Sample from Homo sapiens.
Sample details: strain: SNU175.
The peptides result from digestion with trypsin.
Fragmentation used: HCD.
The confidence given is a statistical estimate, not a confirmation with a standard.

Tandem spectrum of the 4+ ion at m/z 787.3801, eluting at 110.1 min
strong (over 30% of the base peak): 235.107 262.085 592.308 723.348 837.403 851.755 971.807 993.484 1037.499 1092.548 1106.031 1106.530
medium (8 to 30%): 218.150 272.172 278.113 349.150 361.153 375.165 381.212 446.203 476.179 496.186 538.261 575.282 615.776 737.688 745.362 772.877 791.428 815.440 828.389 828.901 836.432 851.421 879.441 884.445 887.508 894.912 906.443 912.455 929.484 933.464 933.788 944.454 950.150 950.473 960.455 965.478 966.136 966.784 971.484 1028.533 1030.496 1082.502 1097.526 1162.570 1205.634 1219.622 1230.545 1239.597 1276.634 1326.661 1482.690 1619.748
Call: AYNM(+15.99)VDIIHSVVDEREFFEIMPNYAK (99%)
Modified residues: oxidation on M4
Molecular formula: C142H212N34O43S2
Monoisotopic mass: 3145.4889 Da
Mass error: +0.8 ppm
From protein: Propionyl-CoA carboxylase beta chain, mitochondrial (PCCB, P05166)
Residues: 313-338
Species: Homo sapiens
Interpreted peaks:
* 592.31 = y5
* 837.40 = y13++
* 1106.53 = y18++ 13C
* 1037.50 = y17++
* 262.09 = int. NM(+15.99)
* 1106.03 = y18++
* 851.76 = y21+++ 13C
* 235.11 = b2
* 723.35 = y6
* 1162.57 = y19++
* 944.45 = b16++
* 737.69 = y18+++
* 884.45 = y22+++
* 218.15 = y2
* 349.15 = b3
* 375.17 = int. PNY
* 965.48 = y8
* 381.21 = y3
* 836.43 = y7
* 476.18 = int. NM(+15.99)VD
* 1276.63 = y21++
* 851.42 = y21+++
* 1082.50 = b18-H2O++
* 278.11 = int. YN
* 496.19 = b4
* 446.20 = int. PNYA
* 361.15 = int. NM(+15.99)V
* 1097.53 = y18-NH3++
* 933.46 = y23+++
* 894.91 = y14++
* 575.28 = y5-NH3
* 828.39 = y13-H2O++
* 772.88 = y12++